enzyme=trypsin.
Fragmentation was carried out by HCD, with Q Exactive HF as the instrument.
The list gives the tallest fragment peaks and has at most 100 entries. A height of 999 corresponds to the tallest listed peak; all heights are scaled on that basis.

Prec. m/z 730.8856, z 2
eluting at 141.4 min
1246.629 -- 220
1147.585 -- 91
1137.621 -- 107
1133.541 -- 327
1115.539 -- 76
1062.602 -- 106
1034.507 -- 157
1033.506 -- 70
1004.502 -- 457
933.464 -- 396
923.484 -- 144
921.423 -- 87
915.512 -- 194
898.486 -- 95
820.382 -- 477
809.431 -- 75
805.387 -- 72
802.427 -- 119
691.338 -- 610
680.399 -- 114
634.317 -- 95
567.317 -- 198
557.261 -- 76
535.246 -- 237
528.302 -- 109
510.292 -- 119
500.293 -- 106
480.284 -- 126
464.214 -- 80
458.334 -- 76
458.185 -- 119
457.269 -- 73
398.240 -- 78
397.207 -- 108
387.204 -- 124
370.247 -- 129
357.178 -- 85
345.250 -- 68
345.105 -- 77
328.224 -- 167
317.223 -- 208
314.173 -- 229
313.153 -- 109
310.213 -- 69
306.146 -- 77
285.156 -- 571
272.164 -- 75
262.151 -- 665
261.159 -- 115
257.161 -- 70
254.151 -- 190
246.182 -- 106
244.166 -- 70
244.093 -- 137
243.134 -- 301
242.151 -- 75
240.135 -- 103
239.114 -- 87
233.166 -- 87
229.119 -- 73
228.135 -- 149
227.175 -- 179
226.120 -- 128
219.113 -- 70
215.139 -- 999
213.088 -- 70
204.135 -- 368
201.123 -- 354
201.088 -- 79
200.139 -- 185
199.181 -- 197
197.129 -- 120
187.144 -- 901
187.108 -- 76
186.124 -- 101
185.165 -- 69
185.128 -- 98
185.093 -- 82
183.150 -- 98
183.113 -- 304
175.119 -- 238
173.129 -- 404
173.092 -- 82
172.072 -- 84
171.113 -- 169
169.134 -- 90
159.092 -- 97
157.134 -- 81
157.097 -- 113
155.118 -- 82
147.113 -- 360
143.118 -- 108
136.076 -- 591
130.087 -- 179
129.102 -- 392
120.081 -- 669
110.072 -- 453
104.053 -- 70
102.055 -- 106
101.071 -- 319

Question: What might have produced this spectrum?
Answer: {"TLLEALEGVASDSR": "almost certain, 99%"}

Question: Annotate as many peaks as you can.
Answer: E immonium at 102.055; y1 at 175.119; a2 at 187.144; b2-H2O at 197.129; b2 at 215.139; int. GVA at 228.135; y2 at 262.151; b3-H2O at 310.213; int. LEA at 314.173; b3 at 328.224; int. EGVA at 357.178; b4 at 457.269; y4 at 464.214; b5-H2O at 510.292; b5 at 528.302; y5 at 535.246; y6 at 634.317; y7 at 691.338; y8 at 820.382; y9 at 933.464; y10 at 1004.502; y11-H2O at 1115.539; y11 at 1133.541; y12 at 1246.629

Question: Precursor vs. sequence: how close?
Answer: By calculation the m/z is 730.8832, which means an error of +3.3 ppm.

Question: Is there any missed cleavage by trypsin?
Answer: Zero missed sites.

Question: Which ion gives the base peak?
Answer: Identity of m/z 215.139: b2 - the first 2 residues (TL), charge 1+.